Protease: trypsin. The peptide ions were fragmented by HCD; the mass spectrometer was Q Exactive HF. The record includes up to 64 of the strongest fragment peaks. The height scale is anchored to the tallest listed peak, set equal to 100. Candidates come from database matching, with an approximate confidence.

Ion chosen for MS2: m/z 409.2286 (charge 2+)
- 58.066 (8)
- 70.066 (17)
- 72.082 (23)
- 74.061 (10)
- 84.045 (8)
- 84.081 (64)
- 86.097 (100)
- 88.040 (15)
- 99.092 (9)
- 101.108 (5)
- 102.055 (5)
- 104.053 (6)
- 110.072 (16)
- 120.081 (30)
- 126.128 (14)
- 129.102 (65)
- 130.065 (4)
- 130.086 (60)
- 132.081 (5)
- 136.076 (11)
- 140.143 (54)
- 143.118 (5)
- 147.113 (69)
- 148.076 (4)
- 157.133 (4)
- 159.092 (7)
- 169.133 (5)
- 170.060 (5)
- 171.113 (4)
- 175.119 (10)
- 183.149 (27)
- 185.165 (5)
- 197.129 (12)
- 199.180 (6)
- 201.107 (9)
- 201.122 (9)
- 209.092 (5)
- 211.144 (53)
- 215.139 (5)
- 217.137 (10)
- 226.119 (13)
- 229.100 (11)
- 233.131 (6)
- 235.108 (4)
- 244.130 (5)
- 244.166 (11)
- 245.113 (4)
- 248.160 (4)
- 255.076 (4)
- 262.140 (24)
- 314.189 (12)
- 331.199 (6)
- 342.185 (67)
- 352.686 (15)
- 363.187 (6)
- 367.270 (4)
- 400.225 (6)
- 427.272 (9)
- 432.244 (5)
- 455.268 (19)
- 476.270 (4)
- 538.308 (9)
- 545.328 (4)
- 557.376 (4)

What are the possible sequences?
IPFPTDK (98%)

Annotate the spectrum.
{"70.066": "imm. P", "74.061": "imm. T", "84.081": "imm. K-NH3", "86.097": "imm. L/I", "88.040": "imm. D", "101.108": "imm. K", "120.081": "imm. F", "129.102": "y1-H2O", "130.086": "y1-NH3", "147.113": "y1", "183.149": "a2", "211.144": "b2", "244.130": "y2-H2O", "245.113": "y2-NH3", "262.140": "y2", "352.686": "y6^2", "363.187": "y3", "400.225": "parent-H2O^2", "427.272": "a4", "455.268": "b4", "538.308": "b5-H2O"}

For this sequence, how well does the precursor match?
We calculate m/z 409.2264, so the error is +5.5 ppm.

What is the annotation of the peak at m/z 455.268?
Peak at m/z 455.268, assigned b4: the first 4 residues (IPFP), charge 1+.

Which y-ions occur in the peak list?
y1, y2, y3 and y6.

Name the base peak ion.
m/z 86.097 is identified as imm. L/I, representing the immonium ion of leucine or isoleucine.